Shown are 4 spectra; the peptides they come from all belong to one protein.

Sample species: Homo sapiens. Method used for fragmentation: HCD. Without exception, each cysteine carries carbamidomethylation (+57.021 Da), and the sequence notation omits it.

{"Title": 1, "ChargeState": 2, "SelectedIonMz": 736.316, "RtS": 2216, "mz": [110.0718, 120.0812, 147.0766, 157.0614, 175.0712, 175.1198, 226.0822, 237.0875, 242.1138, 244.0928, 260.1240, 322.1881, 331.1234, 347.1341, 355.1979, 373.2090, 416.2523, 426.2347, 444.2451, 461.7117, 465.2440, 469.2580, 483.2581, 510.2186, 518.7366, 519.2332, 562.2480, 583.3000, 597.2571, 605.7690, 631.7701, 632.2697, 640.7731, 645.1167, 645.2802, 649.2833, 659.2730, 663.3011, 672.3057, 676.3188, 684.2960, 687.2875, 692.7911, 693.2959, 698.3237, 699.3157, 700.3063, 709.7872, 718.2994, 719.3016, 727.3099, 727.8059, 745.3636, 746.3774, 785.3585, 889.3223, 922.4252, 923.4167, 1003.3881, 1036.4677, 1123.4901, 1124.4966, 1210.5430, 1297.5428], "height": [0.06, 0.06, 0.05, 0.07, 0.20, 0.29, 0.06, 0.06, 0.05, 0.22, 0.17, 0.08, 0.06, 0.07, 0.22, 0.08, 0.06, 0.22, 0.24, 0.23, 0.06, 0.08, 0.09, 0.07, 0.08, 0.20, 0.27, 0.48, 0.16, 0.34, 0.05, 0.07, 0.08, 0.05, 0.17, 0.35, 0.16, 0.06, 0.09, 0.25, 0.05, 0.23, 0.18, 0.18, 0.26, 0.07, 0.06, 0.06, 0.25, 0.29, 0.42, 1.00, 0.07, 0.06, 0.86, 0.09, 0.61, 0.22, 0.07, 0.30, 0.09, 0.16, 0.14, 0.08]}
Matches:
* SSSSSNHSDNFFR (confident, 99%)
Matched peaks: parent-NH3++ at 727.8059, y6 at 785.3585, y7 at 922.4252, y4 at 583.3000, parent-H2O++ at 727.3099, y11++ at 649.2833, y10++ at 605.7690, y8 at 1036.4677, y1 at 175.1198, y9++ at 562.2480, y5 at 698.3237, y7++ at 461.7117, b3-H2O at 244.0928, b2 at 175.0712, y12++ M+1 at 693.2959, y12++ at 692.7911, y10-NH3++ at 597.2571, y10 at 1210.5430, y9 at 1123.4901, b9 at 889.3223, y11-NH3++ at 640.7731, y8++ at 518.7366, y11 at 1297.5428, y2 at 322.1881, y3 at 469.2580, b2-H2O at 157.0614, y8-NH3++ at 510.2186, b10 at 1003.3881, Imm-F at 120.0812, b4-H2O at 331.1234, Imm-H at 110.0718, a2 at 147.0766, y12-NH3++ at 684.2960

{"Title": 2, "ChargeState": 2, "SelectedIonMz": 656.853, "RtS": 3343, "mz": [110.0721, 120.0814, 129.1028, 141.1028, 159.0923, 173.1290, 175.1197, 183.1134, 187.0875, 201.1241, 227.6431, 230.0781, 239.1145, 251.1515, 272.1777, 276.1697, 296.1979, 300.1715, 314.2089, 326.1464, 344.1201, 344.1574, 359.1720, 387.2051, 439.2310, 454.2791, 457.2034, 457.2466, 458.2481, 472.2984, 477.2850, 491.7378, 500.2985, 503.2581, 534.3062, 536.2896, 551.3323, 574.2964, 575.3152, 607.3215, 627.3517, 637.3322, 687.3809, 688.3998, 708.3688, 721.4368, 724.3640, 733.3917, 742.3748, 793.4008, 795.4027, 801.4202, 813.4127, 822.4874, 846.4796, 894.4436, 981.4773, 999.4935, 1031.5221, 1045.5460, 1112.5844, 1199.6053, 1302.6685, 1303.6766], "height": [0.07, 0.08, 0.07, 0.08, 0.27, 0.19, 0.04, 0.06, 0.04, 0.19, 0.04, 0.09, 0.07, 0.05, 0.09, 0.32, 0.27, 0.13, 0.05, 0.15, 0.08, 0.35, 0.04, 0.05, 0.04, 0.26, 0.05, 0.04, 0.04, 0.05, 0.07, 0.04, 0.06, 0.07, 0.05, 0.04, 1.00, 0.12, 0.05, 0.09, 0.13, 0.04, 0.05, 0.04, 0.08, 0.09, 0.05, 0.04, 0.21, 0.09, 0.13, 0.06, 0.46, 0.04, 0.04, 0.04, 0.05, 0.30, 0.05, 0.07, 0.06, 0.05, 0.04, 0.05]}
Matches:
* LSLWADGLIHTS (confident, 99%)
Matched peaks: y8 at 813.4127, y3 at 344.1574, y9 at 999.4935, b3-H2O at 296.1979, Imm-W at 159.0923, y7 at 742.3748, b2 at 201.1241, a2 at 173.1290, y3-H2O at 326.1464, y6 at 627.3517, y8-H2O at 795.4027, int. LW at 300.1715, int. LW-CO at 272.1777, Imm-H at 110.0721, int. HT at 239.1145, b2-H2O at 183.1134, y10 at 1112.5844, y11 at 1199.6053, int. IH at 251.1515, b3 at 314.2089, y7-H2O at 724.3640, y9-H2O at 981.4773, int. SLW at 387.2051, y4-H2O at 439.2310, y4 at 457.2466

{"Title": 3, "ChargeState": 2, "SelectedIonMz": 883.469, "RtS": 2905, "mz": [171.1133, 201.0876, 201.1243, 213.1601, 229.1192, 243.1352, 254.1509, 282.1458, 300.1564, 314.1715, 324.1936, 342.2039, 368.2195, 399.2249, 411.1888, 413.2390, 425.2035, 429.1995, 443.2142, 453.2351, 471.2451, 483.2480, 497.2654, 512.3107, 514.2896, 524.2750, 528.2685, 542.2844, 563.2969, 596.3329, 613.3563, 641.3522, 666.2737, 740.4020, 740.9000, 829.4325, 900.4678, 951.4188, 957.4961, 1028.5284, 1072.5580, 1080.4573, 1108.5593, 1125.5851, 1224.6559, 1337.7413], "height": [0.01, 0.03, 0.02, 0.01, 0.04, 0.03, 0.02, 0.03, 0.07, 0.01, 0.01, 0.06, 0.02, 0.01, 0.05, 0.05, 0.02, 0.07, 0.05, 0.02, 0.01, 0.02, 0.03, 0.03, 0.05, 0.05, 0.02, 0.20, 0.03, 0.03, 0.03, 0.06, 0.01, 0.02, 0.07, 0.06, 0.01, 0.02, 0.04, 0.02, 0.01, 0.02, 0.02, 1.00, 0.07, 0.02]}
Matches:
* EAVELVPAGAPTQAAWR (confident, 99%)
Matched peaks: y11 at 1125.5851, b5 at 542.2844, b4 at 429.1995, y12 at 1224.6559, b3 at 300.1564, b6 at 641.3522, y7 at 829.4325, int. VEL at 342.2039, b4-H2O at 411.1888, a5 at 514.2896, b5-H2O at 524.2750, int. AVEL at 413.2390, int. VE at 229.1192, y9 at 957.4961, b2 at 201.0876, y11++ at 563.2969, b3-H2O at 282.1458, int. EL at 243.1352, a6 at 613.3563, y10 at 1028.5284, int. VE-CO at 201.1243, y11-NH3 at 1108.5593, y13 at 1337.7413, y8 at 900.4678, int. VEL-H2O at 324.1936, int. LV at 213.1601, int. AV at 171.1133

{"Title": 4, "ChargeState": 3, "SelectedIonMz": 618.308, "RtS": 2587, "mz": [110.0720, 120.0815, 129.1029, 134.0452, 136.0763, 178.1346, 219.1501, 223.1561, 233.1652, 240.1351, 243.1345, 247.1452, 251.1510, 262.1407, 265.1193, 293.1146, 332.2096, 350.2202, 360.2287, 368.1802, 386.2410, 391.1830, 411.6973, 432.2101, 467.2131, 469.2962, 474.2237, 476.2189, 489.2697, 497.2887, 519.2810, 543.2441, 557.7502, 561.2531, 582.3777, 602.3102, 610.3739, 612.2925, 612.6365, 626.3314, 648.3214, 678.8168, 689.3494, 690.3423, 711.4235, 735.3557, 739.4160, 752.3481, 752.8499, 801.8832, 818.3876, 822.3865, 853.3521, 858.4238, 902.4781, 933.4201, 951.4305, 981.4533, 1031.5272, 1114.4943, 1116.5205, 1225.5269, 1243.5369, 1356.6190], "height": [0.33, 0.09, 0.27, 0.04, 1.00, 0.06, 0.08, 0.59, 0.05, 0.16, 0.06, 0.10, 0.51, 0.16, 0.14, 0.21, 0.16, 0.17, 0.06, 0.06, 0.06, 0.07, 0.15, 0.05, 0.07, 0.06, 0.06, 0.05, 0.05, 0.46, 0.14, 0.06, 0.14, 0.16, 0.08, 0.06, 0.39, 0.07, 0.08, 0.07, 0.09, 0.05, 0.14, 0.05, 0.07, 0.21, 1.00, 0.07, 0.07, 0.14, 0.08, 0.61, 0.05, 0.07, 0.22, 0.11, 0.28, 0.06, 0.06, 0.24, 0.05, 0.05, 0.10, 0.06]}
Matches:
* HIVFLEYESSEKEKD (confident, 99%)
Matched peaks: Imm-Y at 136.0763, b6 at 739.4160, y7 at 822.3865, a2 at 223.1561, b2 at 251.1510, b4 at 497.2887, b5 at 610.3739, Imm-H at 110.0720, y8 at 951.4305, y9 at 1114.4943, b7 at 902.4781, y6 at 735.3557, int. EY at 293.1146, b3 at 350.2202, y2 at 262.1407, b3-H2O at 332.2096, y7++ at 411.6973, int. EY-CO at 265.1193, y13++ at 801.8832, y4 at 519.2810, y9++ at 557.7502, y8-H2O at 933.4201, int. VF at 247.1452, y10 at 1243.5369, Imm-F at 120.0815, y5 at 648.3214, int. VF-CO at 219.1501, parent-NH3+++ at 612.6365, a5 at 582.3777, y12++ M+1 at 752.8499, y8-H2O++ at 467.2131, y3 at 391.1830, a6 at 711.4235, y14++ at 858.4238, y12++ at 752.3481, b8 at 1031.5272, int. KEK at 386.2410, y11 at 1356.6190, int. IVF at 360.2287, y6++ at 368.1802, int. SEKE at 474.2237, int. LE at 243.1345, a4 at 469.2962, int. SSEK at 432.2101, y8++ at 476.2189, y11++ at 678.8168, y10-H2O at 1225.5269, int. VFLE at 489.2697, y1 at 134.0452

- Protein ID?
  Phosphatidylinositol-3,5-bisphosphate 3-phosphatase MTMR14 (MTMR14, Q8NCE2).

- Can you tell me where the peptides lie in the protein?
  HIVFLEYESSEKEKD (88-102), LSLWADGLIHTS (346-357), EAVELVPAGAPTQAAWR (463-479), SSSSSNHSDNFFR (514-526).

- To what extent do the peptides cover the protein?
  The covered part amounts to 57 of 650 residues (9%).